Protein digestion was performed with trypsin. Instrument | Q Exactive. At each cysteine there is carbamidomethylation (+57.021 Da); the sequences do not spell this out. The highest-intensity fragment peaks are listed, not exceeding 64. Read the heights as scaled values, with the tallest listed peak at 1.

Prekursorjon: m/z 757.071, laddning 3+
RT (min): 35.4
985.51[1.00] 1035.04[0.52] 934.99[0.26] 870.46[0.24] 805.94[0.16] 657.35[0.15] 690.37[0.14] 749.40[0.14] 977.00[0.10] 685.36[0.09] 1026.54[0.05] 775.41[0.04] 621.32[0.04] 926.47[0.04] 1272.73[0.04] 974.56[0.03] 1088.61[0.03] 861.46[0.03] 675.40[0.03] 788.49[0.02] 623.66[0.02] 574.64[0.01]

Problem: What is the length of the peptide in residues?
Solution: The peptide has 18 residues.

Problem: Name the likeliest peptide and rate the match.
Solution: SLVTEELKQYFRPEFLNR
Conf.: 99%

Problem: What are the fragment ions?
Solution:
621.32	y9^2
657.35	y15^3
685.36	y10^2
690.37	y16^3
749.40	y11^2
775.41	y6
805.94	y12^2
861.46	y13-H2O^2
870.46	y13^2
926.47	y14-NH3^2
934.99	y14^2
977.00	y15-NH3^2
985.51	y15^2
1035.04	y16^2